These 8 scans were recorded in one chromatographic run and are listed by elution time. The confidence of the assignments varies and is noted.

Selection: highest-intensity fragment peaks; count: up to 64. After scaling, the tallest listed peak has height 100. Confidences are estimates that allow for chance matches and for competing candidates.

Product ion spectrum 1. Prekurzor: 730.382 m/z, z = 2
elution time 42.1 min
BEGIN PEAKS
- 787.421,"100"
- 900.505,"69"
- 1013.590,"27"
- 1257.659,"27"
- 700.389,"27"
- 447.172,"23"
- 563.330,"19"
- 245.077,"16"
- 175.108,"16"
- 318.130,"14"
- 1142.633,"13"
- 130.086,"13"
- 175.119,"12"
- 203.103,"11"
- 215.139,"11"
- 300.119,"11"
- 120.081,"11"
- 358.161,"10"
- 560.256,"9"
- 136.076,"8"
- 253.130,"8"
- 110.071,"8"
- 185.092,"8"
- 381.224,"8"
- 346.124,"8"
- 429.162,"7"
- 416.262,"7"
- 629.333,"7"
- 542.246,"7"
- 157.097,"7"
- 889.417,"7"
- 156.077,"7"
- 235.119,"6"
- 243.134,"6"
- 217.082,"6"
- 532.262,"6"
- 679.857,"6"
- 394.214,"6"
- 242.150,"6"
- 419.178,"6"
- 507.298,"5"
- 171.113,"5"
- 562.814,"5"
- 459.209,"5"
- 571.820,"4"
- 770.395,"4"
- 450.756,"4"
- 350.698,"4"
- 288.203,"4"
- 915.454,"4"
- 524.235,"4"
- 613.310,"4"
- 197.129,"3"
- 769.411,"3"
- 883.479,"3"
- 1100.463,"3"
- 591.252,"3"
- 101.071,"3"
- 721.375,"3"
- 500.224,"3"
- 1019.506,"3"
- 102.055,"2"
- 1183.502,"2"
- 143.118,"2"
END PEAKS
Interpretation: TTDELISHFQLR
How sure: 99%
Modifications: none | Theoretical neutral mass: 1458.7467 Da | Peptide ends: one end was not made by the enzyme
Fragment annotation:
BEGIN PEAKS
- 787.421,"100" = y6
- 900.505,"69" = y7
- 1013.590,"27" = y8
- 1257.659,"27" = y10
- 700.389,"27" = y5
- 447.172,"23" = b4
- 563.330,"19" = y4
- 245.077,"16" = int(DE)
- 175.108,"16" = a2
- 318.130,"14" = b3
- 1142.633,"13" = y9
- 130.086,"13" = unassigned
- 175.119,"12" = y1
- 203.103,"11" = b2
- 215.139,"11" = int(EL-CO)
- 300.119,"11" = b3-H2O
- 120.081,"11" = immonium F
- 358.161,"10" = int(DEL)
- 560.256,"9" = b5
- 136.076,"8" = unassigned
- 253.130,"8" = unassigned
- 110.071,"8" = immonium H
- 185.092,"8" = b2-H2O
- 381.224,"8" = unassigned
- 346.124,"8" = int(TDE)
- 429.162,"7" = b4-H2O
- 416.262,"7" = y3
- 629.333,"7" = y10²⁺
- 542.246,"7" = b5-H2O
- 157.097,"7" = unassigned
- 889.417,"7" = unassigned
- 156.077,"7" = unassigned
- 235.119,"6" = unassigned
- 243.134,"6" = int(EL)
- 217.082,"6" = int(TD)
- 532.262,"6" = a5
- 679.857,"6" = y11²⁺
- 394.214,"6" = y6²⁺
- 242.150,"6" = int(QL)
- 419.178,"6" = a4
- 507.298,"5" = y8²⁺
- 171.113,"5" = unassigned
- 562.814,"5" = y9-H2O²⁺
- 459.209,"5" = int(TDEL)
- 571.820,"4" = y9²⁺
- 770.395,"4" = y6-NH3
- 450.756,"4" = y7²⁺
- 350.698,"4" = unassigned
- 288.203,"4" = y2
- 915.454,"4" = unassigned
- 524.235,"4" = unassigned
- 613.310,"4" = unassigned
- 197.129,"3" = unassigned
- 769.411,"3" = y6-H2O
- 883.479,"3" = y7-NH3
- 1100.463,"3" = unassigned
- 591.252,"3" = unassigned
- 101.071,"3" = immonium Q
- 721.375,"3" = precursor-H2O²⁺
- 500.224,"3" = int(SHFQ)
- 1019.506,"3" = unassigned
- 102.055,"2" = immonium E
- 1183.502,"2" = unassigned
- 143.118,"2" = unassigned
END PEAKS

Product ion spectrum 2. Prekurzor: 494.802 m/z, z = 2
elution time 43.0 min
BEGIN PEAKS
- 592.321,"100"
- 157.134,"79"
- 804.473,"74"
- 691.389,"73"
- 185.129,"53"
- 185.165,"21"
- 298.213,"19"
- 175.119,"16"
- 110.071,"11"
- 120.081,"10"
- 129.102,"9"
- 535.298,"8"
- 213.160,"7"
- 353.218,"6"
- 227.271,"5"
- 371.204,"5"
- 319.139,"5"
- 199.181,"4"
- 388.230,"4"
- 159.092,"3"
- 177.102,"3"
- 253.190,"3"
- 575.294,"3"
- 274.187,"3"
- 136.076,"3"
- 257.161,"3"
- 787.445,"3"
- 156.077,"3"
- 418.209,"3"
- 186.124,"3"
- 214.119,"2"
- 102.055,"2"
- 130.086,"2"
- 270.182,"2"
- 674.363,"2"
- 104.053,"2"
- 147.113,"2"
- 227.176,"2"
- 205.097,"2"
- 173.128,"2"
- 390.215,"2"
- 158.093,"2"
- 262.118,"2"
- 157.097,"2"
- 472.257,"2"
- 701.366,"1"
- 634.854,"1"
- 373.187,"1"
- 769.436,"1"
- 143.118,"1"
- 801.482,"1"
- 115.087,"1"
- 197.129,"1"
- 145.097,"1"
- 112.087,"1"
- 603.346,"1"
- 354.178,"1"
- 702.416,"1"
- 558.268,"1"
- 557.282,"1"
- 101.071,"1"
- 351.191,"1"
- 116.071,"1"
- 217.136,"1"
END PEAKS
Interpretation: AILVGFNVR
How sure: 99%
Modifications: none | Theoretical neutral mass: 987.5866 Da | Peptide ends: one end was not made by the enzyme
Fragment annotation:
BEGIN PEAKS
- 592.321,"100" = y5
- 157.134,"79" = a2
- 804.473,"74" = y7
- 691.389,"73" = y6
- 185.129,"53" = b2
- 185.165,"21" = int(LV-CO)
- 298.213,"19" = b3
- 175.119,"16" = y1
- 110.071,"11" = unassigned
- 120.081,"10" = immonium F
- 129.102,"9" = int(VG-CO)
- 535.298,"8" = y4
- 213.160,"7" = int(LV)
- 353.218,"6" = unassigned
- 227.271,"5" = unassigned
- 371.204,"5" = y3-NH3
- 319.139,"5" = int(GFN)
- 199.181,"4" = int(IL-CO)
- 388.230,"4" = y3
- 159.092,"3" = unassigned
- 177.102,"3" = int(GF-CO)
- 253.190,"3" = unassigned
- 575.294,"3" = y5-NH3
- 274.187,"3" = y2
- 136.076,"3" = unassigned
- 257.161,"3" = y2-NH3
- 787.445,"3" = y7-NH3
- 156.077,"3" = unassigned
- 418.209,"3" = int(VGFN)
- 186.124,"3" = int(NV-CO)
- 214.119,"2" = int(NV)
- 102.055,"2" = unassigned
- 130.086,"2" = unassigned
- 270.182,"2" = int(LVG)
- 674.363,"2" = y6-NH3
- 104.053,"2" = unassigned
- 147.113,"2" = unassigned
- 227.176,"2" = int(IL)
- 205.097,"2" = int(GF)
- 173.128,"2" = unassigned
- 390.215,"2" = unassigned
- 158.093,"2" = y1-NH3
- 262.118,"2" = int(FN)
- 157.097,"2" = int(VG)
- 472.257,"2" = unassigned
- 701.366,"1" = unassigned
- 634.854,"1" = unassigned
- 373.187,"1" = unassigned
- 769.436,"1" = unassigned
- 143.118,"1" = unassigned
- 801.482,"1" = unassigned
- 115.087,"1" = unassigned
- 197.129,"1" = unassigned
- 145.097,"1" = unassigned
- 112.087,"1" = immonium R-NH3
- 603.346,"1" = unassigned
- 354.178,"1" = unassigned
- 702.416,"1" = unassigned
- 558.268,"1" = unassigned
- 557.282,"1" = unassigned
- 101.071,"1" = unassigned
- 351.191,"1" = unassigned
- 116.071,"1" = unassigned
- 217.136,"1" = unassigned
END PEAKS

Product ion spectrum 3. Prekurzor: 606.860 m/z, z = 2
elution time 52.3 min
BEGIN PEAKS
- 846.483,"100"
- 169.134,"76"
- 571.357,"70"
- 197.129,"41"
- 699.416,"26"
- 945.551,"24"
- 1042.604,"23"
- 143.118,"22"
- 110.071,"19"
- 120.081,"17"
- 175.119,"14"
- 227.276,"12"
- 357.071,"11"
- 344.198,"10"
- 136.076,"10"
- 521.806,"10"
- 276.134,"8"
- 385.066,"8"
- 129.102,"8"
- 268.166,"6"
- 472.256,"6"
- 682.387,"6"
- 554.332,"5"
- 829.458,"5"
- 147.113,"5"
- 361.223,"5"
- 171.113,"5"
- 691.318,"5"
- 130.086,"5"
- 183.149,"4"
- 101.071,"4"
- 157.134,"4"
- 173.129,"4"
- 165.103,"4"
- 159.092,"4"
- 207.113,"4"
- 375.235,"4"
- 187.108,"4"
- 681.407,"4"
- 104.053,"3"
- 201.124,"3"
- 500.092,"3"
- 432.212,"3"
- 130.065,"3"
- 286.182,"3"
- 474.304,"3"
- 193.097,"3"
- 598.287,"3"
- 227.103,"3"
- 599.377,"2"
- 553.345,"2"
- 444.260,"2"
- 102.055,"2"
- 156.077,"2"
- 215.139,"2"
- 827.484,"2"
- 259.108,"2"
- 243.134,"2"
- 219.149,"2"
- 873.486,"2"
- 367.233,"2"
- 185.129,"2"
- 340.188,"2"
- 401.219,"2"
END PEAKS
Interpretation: GLPVFQPVSLR
How sure: 99%
Modifications: none | Theoretical neutral mass: 1211.7026 Da
Fragment annotation:
BEGIN PEAKS
- 846.483,"100" = y7
- 169.134,"76" = int(PV-CO)
- 571.357,"70" = y5
- 197.129,"41" = int(PV)
- 699.416,"26" = y6
- 945.551,"24" = y8
- 1042.604,"23" = y9
- 143.118,"22" = a2
- 110.071,"19" = unassigned
- 120.081,"17" = immonium F
- 175.119,"14" = y1
- 227.276,"12" = unassigned
- 357.071,"11" = unassigned
- 344.198,"10" = int(PVF)
- 136.076,"10" = unassigned
- 521.806,"10" = y9²⁺
- 276.134,"8" = int(FQ)
- 385.066,"8" = unassigned
- 129.102,"8" = unassigned
- 268.166,"6" = b3
- 472.256,"6" = int(PVFQ)
- 682.387,"6" = y6-NH3
- 554.332,"5" = y5-NH3
- 829.458,"5" = y7-NH3
- 147.113,"5" = unassigned
- 361.223,"5" = unassigned
- 171.113,"5" = b2
- 691.318,"5" = unassigned
- 130.086,"5" = unassigned
- 183.149,"4" = unassigned
- 101.071,"4" = immonium Q
- 157.134,"4" = unassigned
- 173.129,"4" = int(SL-CO)
- 165.103,"4" = unassigned
- 159.092,"4" = unassigned
- 207.113,"4" = unassigned
- 375.235,"4" = y3
- 187.108,"4" = int(VS)
- 681.407,"4" = y6-H2O
- 104.053,"3" = unassigned
- 201.124,"3" = int(SL)
- 500.092,"3" = unassigned
- 432.212,"3" = unassigned
- 130.065,"3" = unassigned
- 286.182,"3" = y5²⁺
- 474.304,"3" = y4
- 193.097,"3" = unassigned
- 598.287,"3" = unassigned
- 227.103,"3" = unassigned
- 599.377,"2" = unassigned
- 553.345,"2" = y5-H2O
- 444.260,"2" = unassigned
- 102.055,"2" = unassigned
- 156.077,"2" = unassigned
- 215.139,"2" = unassigned
- 827.484,"2" = unassigned
- 259.108,"2" = unassigned
- 243.134,"2" = unassigned
- 219.149,"2" = unassigned
- 873.486,"2" = unassigned
- 367.233,"2" = b4
- 185.129,"2" = unassigned
- 340.188,"2" = unassigned
- 401.219,"2" = unassigned
END PEAKS

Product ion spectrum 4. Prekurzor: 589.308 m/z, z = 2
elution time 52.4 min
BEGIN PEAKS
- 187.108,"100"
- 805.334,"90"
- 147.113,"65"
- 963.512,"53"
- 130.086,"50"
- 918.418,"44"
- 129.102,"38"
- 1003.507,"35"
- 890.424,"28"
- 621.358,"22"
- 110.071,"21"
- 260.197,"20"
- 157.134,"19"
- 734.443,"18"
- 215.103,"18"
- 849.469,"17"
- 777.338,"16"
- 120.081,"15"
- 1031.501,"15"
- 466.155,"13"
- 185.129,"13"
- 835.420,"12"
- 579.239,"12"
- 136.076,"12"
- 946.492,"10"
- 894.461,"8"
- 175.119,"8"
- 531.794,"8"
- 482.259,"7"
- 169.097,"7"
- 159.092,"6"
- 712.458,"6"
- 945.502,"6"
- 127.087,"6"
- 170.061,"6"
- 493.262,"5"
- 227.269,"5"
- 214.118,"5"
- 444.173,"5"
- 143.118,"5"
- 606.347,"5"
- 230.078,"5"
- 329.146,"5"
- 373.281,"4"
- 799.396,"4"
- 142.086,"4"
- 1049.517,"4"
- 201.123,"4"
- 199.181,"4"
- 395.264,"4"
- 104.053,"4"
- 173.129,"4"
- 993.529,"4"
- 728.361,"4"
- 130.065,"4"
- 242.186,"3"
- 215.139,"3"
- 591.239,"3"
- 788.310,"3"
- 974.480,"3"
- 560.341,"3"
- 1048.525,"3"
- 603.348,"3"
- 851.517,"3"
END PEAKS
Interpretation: DVNDLPELLK plus a sodium ion in place of a proton (+21.982 Da), site not determined
How sure: 90%
Fragment annotation:
BEGIN PEAKS
- 187.108,"100" = a2
- 805.334,"90" = b7
- 147.113,"65" = y1
- 963.512,"53" = y8
- 130.086,"50" = y1-NH3
- 918.418,"44" = b8
- 129.102,"38" = y1-H2O
- 1003.507,"35" = a9
- 890.424,"28" = a8
- 621.358,"22" = unassigned
- 110.071,"21" = unassigned
- 260.197,"20" = y2
- 157.134,"19" = unassigned
- 734.443,"18" = unassigned
- 215.103,"18" = b2
- 849.469,"17" = y7
- 777.338,"16" = a7
- 120.081,"15" = unassigned
- 1031.501,"15" = b9
- 466.155,"13" = b4
- 185.129,"13" = unassigned
- 835.420,"12" = unassigned
- 579.239,"12" = b5
- 136.076,"12" = unassigned
- 946.492,"10" = y8-NH3
- 894.461,"8" = unassigned
- 175.119,"8" = unassigned
- 531.794,"8" = y9²⁺
- 482.259,"7" = y8²⁺
- 169.097,"7" = unassigned
- 159.092,"6" = unassigned
- 712.458,"6" = y6
- 945.502,"6" = y8-H2O
- 127.087,"6" = unassigned
- 170.061,"6" = unassigned
- 493.262,"5" = unassigned
- 227.269,"5" = unassigned
- 214.118,"5" = int(VN)
- 444.173,"5" = unassigned
- 143.118,"5" = unassigned
- 606.347,"5" = unassigned
- 230.078,"5" = unassigned
- 329.146,"5" = b3
- 373.281,"4" = y3
- 799.396,"4" = unassigned
- 142.086,"4" = unassigned
- 1049.517,"4" = unassigned
- 201.123,"4" = unassigned
- 199.181,"4" = unassigned
- 395.264,"4" = unassigned
- 104.053,"4" = unassigned
- 173.129,"4" = unassigned
- 993.529,"4" = unassigned
- 728.361,"4" = unassigned
- 130.065,"4" = unassigned
- 242.186,"3" = y2-H2O
- 215.139,"3" = unassigned
- 591.239,"3" = unassigned
- 788.310,"3" = b7-NH3
- 974.480,"3" = unassigned
- 560.341,"3" = unassigned
- 1048.525,"3" = unassigned
- 603.348,"3" = unassigned
- 851.517,"3" = unassigned
END PEAKS

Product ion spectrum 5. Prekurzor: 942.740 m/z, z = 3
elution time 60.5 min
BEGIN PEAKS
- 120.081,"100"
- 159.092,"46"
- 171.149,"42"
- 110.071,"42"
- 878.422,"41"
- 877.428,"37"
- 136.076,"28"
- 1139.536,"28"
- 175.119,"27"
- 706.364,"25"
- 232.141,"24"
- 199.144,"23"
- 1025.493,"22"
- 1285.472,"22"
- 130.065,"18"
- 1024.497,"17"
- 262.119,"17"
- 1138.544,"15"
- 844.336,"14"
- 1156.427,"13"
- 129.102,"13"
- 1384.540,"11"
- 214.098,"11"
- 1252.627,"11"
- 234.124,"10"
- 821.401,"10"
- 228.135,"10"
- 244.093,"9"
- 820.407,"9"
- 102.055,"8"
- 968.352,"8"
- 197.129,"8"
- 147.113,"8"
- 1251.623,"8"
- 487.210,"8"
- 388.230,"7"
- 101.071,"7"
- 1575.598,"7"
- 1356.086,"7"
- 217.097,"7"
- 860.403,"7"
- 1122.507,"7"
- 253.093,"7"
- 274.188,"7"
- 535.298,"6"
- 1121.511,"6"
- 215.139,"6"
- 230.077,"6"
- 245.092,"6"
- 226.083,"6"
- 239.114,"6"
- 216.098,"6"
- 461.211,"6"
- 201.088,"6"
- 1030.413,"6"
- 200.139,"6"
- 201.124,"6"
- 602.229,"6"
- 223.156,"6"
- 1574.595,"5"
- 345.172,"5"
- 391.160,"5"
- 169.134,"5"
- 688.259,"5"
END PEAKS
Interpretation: YWHDGGQWN[Deamidated]DDAELNFGNGNFNVR
How sure: 65%
Also possible: YWHDGGQWNDDAELNFGNGNFNVR via the M+1 peak (prob. 20%); YWHDGGQWNDDAELN[Deamidated]FGNGNFNVR (prob. 5%)
Fragment annotation (best match):
BEGIN PEAKS
- 120.081,"100" = immonium F
- 159.092,"46" = immonium W
- 171.149,"42" = unassigned
- 110.071,"42" = immonium H
- 878.422,"41" = unassigned
- 877.428,"37" = y8
- 136.076,"28" = immonium Y
- 1139.536,"28" = unassigned
- 175.119,"27" = y1
- 706.364,"25" = y6
- 232.141,"24" = unassigned
- 199.144,"23" = unassigned
- 1025.493,"22" = unassigned
- 1285.472,"22" = unassigned
- 130.065,"18" = unassigned
- 1024.497,"17" = y9
- 262.119,"17" = int(NF)
- 1138.544,"15" = y10
- 844.336,"14" = b7
- 1156.427,"13" = unassigned
- 129.102,"13" = unassigned
- 1384.540,"11" = unassigned
- 214.098,"11" = unassigned
- 1252.627,"11" = y11 iso1
- 234.124,"10" = int(NF-CO)
- 821.401,"10" = unassigned
- 228.135,"10" = int(LN)
- 244.093,"9" = unassigned
- 820.407,"9" = y7
- 102.055,"8" = immonium E
- 968.352,"8" = unassigned
- 197.129,"8" = unassigned
- 147.113,"8" = unassigned
- 1251.623,"8" = y11
- 487.210,"8" = b3
- 388.230,"7" = y3
- 101.071,"7" = immonium Q
- 1575.598,"7" = unassigned
- 1356.086,"7" = unassigned
- 217.097,"7" = unassigned
- 860.403,"7" = y8-NH3
- 1122.507,"7" = y10-NH3 iso1
- 253.093,"7" = int(HD)
- 274.188,"7" = y2
- 535.298,"6" = y4
- 1121.511,"6" = y10-NH3
- 215.139,"6" = unassigned
- 230.077,"6" = int(DGG)
- 245.092,"6" = unassigned
- 226.083,"6" = unassigned
- 239.114,"6" = unassigned
- 216.098,"6" = unassigned
- 461.211,"6" = unassigned
- 201.088,"6" = int(AE)
- 1030.413,"6" = b8
- 200.139,"6" = int(LN-CO)
- 201.124,"6" = unassigned
- 602.229,"6" = unassigned
- 223.156,"6" = unassigned
- 1574.595,"5" = unassigned
- 345.172,"5" = y6-NH3²⁺
- 391.160,"5" = unassigned
- 169.134,"5" = unassigned
- 688.259,"5" = b11²⁺
END PEAKS

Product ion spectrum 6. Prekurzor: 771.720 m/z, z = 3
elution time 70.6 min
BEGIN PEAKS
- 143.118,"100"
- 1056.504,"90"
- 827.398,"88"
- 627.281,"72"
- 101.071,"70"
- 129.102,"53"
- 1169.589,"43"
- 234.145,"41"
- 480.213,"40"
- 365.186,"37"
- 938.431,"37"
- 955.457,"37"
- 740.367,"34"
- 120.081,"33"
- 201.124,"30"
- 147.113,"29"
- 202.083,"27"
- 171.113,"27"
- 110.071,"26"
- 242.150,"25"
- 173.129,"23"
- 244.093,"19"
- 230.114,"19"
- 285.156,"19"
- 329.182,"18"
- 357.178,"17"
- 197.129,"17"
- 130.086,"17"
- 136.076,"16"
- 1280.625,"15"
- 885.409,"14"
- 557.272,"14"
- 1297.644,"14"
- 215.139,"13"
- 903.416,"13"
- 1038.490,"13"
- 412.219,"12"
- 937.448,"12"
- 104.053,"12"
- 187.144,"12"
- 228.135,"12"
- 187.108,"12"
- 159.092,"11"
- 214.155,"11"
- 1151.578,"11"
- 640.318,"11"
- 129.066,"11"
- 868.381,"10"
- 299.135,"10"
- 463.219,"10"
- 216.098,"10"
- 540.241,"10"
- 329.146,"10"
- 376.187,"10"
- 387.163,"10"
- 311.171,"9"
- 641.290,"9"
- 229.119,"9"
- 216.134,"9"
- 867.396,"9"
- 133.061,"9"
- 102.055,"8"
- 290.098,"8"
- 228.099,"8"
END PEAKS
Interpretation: GINSNATSASLQLTQSIFDMSK
How sure: 99%
Modifications: none | Theoretical neutral mass: 2312.1318 Da | Peptide ends: one end was not made by the enzyme
Fragment annotation:
BEGIN PEAKS
- 143.118,"100" = a2
- 1056.504,"90" = y9
- 827.398,"88" = y7
- 627.281,"72" = y5
- 101.071,"70" = immonium Q
- 129.102,"53" = y1-H2O
- 1169.589,"43" = y10
- 234.145,"41" = y2
- 480.213,"40" = y4
- 365.186,"37" = y3
- 938.431,"37" = y8-NH3
- 955.457,"37" = y8
- 740.367,"34" = y6
- 120.081,"33" = immonium F
- 201.124,"30" = int(SL)
- 147.113,"29" = y1
- 202.083,"27" = int(NS)
- 171.113,"27" = b2
- 110.071,"26" = unassigned
- 242.150,"25" = int(LQ)
- 173.129,"23" = int(SL-CO)
- 244.093,"19" = unassigned
- 230.114,"19" = int(TQ)
- 285.156,"19" = b3
- 329.182,"18" = int(SLQ)
- 357.178,"17" = unassigned
- 197.129,"17" = int(LT-H2O)
- 130.086,"17" = y1-NH3
- 136.076,"16" = unassigned
- 1280.625,"15" = y11-NH3
- 885.409,"14" = b10-H2O
- 557.272,"14" = b6
- 1297.644,"14" = y11
- 215.139,"13" = int(LT)
- 903.416,"13" = b10
- 1038.490,"13" = y9-H2O
- 412.219,"12" = unassigned
- 937.448,"12" = y8-H2O
- 104.053,"12" = immonium M
- 187.144,"12" = int(LT-CO)
- 228.135,"12" = int(IN)
- 187.108,"12" = unassigned
- 159.092,"11" = unassigned
- 214.155,"11" = int(LQ-CO)
- 1151.578,"11" = y10-H2O
- 640.318,"11" = y11-H2O²⁺
- 129.066,"11" = unassigned
- 868.381,"10" = unassigned
- 299.135,"10" = unassigned
- 463.219,"10" = int(SIFD)
- 216.098,"10" = int(QS)
- 540.241,"10" = b6-NH3
- 329.146,"10" = unassigned
- 376.187,"10" = int(IFD)
- 387.163,"10" = int(NSNA)
- 311.171,"9" = int(SLQ-H2O)
- 641.290,"9" = b7-NH3
- 229.119,"9" = unassigned
- 216.134,"9" = y2-H2O
- 867.396,"9" = unassigned
- 133.061,"9" = unassigned
- 102.055,"8" = unassigned
- 290.098,"8" = unassigned
- 228.099,"8" = unassigned
END PEAKS

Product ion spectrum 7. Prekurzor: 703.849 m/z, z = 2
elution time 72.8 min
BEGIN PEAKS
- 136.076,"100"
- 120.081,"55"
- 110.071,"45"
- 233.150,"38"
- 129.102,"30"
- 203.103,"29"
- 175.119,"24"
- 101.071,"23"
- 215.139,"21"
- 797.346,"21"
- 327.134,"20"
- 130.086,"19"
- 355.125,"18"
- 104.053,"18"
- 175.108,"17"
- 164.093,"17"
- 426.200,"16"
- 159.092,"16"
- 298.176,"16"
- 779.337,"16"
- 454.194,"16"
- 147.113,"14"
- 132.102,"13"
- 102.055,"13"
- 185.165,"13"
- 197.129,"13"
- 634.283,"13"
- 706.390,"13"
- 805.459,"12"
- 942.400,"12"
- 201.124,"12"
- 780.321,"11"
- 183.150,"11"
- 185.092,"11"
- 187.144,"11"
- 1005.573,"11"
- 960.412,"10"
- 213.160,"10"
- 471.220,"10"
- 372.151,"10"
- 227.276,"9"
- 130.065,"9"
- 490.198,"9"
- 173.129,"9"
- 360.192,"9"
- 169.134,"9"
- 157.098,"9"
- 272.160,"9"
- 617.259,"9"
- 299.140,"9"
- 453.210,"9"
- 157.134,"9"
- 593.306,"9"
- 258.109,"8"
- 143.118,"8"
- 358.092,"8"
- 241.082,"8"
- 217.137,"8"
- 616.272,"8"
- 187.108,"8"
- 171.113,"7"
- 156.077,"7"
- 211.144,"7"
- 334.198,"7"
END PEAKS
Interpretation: QENVYYYITTL
How sure: 99%
Modifications: none | Theoretical neutral mass: 1405.6765 Da | Peptide ends: one end was not made by the enzyme
Fragment annotation:
BEGIN PEAKS
- 136.076,"100" = immonium Y
- 120.081,"55" = unassigned
- 110.071,"45" = unassigned
- 233.150,"38" = y2
- 129.102,"30" = unassigned
- 203.103,"29" = unassigned
- 175.119,"24" = unassigned
- 101.071,"23" = a1
- 215.139,"21" = y2-H2O
- 797.346,"21" = b6
- 327.134,"20" = unassigned
- 130.086,"19" = unassigned
- 355.125,"18" = b3-NH3
- 104.053,"18" = unassigned
- 175.108,"17" = unassigned
- 164.093,"17" = unassigned
- 426.200,"16" = int(VYY)
- 159.092,"16" = unassigned
- 298.176,"16" = unassigned
- 779.337,"16" = b6-H2O
- 454.194,"16" = b4-NH3
- 147.113,"14" = unassigned
- 132.102,"13" = y1
- 102.055,"13" = immonium E
- 185.165,"13" = unassigned
- 197.129,"13" = unassigned
- 634.283,"13" = b5
- 706.390,"13" = unassigned
- 805.459,"12" = unassigned
- 942.400,"12" = b7-H2O
- 201.124,"12" = unassigned
- 780.321,"11" = b6-NH3
- 183.150,"11" = unassigned
- 185.092,"11" = unassigned
- 187.144,"11" = unassigned
- 1005.573,"11" = unassigned
- 960.412,"10" = b7
- 213.160,"10" = unassigned
- 471.220,"10" = b4
- 372.151,"10" = b3
- 227.276,"9" = unassigned
- 130.065,"9" = unassigned
- 490.198,"9" = int(YYY)
- 173.129,"9" = unassigned
- 360.192,"9" = unassigned
- 169.134,"9" = unassigned
- 157.098,"9" = unassigned
- 272.160,"9" = unassigned
- 617.259,"9" = b5-NH3
- 299.140,"9" = unassigned
- 453.210,"9" = b4-H2O
- 157.134,"9" = unassigned
- 593.306,"9" = unassigned
- 258.109,"8" = b2
- 143.118,"8" = unassigned
- 358.092,"8" = unassigned
- 241.082,"8" = b2-NH3
- 217.137,"8" = unassigned
- 616.272,"8" = b5-H2O
- 187.108,"8" = unassigned
- 171.113,"7" = unassigned
- 156.077,"7" = unassigned
- 211.144,"7" = unassigned
- 334.198,"7" = y3
END PEAKS

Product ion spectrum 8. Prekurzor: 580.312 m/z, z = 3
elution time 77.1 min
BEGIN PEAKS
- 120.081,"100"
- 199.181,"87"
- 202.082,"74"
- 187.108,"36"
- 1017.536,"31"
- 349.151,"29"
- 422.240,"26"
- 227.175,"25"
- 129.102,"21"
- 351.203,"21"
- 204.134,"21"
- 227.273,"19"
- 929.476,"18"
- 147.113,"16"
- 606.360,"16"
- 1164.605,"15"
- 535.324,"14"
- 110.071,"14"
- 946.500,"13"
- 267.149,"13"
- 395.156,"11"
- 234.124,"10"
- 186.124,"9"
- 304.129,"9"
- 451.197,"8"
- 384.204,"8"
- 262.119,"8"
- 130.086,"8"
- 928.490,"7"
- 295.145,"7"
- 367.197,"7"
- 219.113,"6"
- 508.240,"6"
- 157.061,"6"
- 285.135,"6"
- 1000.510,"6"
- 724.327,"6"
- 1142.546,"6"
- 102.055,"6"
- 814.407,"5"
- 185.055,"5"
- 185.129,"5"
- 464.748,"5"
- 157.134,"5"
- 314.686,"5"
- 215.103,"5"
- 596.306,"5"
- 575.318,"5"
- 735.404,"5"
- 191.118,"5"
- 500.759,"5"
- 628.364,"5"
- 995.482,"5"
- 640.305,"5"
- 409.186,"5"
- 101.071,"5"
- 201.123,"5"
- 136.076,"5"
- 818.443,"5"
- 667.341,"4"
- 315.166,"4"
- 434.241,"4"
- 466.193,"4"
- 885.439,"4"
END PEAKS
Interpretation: LLSNFFAQT[Dehydrated]EALAFGK
How sure: 85%
Also possible: none of these (prob. 15%)
Modifications: dehydration on T9 | Theoretical neutral mass: 1737.9090 Da
Fragment annotation:
BEGIN PEAKS
- 120.081,"100" = immonium F
- 199.181,"87" = a2
- 202.082,"74" = int(SN)
- 187.108,"36" = y2-NH3
- 1017.536,"31" = y10
- 349.151,"29" = int(SNF)
- 422.240,"26" = y4
- 227.175,"25" = b2
- 129.102,"21" = y1-H2O
- 351.203,"21" = y3
- 204.134,"21" = y2
- 227.273,"19" = unassigned
- 929.476,"18" = y9-NH3
- 147.113,"16" = y1
- 606.360,"16" = y6
- 1164.605,"15" = y11
- 535.324,"14" = y5
- 110.071,"14" = unassigned
- 946.500,"13" = y9
- 267.149,"13" = int(FF-CO)
- 395.156,"11" = unassigned
- 234.124,"10" = int(NF-CO)
- 186.124,"9" = y2-H2O
- 304.129,"9" = unassigned
- 451.197,"8" = unassigned
- 384.204,"8" = unassigned
- 262.119,"8" = int(NF)
- 130.086,"8" = y1-NH3
- 928.490,"7" = y9-H2O
- 295.145,"7" = int(FF)
- 367.197,"7" = unassigned
- 219.113,"6" = int(FA)
- 508.240,"6" = unassigned
- 157.061,"6" = unassigned
- 285.135,"6" = unassigned
- 1000.510,"6" = y10-NH3
- 724.327,"6" = unassigned
- 1142.546,"6" = unassigned
- 102.055,"6" = immonium E
- 814.407,"5" = unassigned
- 185.055,"5" = unassigned
- 185.129,"5" = int(AL)
- 464.748,"5" = y9-H2O²⁺
- 157.134,"5" = int(AL-CO)
- 314.686,"5" = unassigned
- 215.103,"5" = unassigned
- 596.306,"5" = unassigned
- 575.318,"5" = b5
- 735.404,"5" = y7
- 191.118,"5" = int(FA-CO)
- 500.759,"5" = y10-NH3²⁺
- 628.364,"5" = unassigned
- 995.482,"5" = unassigned
- 640.305,"5" = unassigned
- 409.186,"5" = int(NFF)
- 101.071,"5" = immonium Q
- 201.123,"5" = int(LS)
- 136.076,"5" = unassigned
- 818.443,"5" = y8
- 667.341,"4" = unassigned
- 315.166,"4" = int(LSN)
- 434.241,"4" = unassigned
- 466.193,"4" = unassigned
- 885.439,"4" = unassigned
END PEAKS

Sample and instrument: Enzymatic digestion was performed using trypsin. Which fragmentation method? HCD.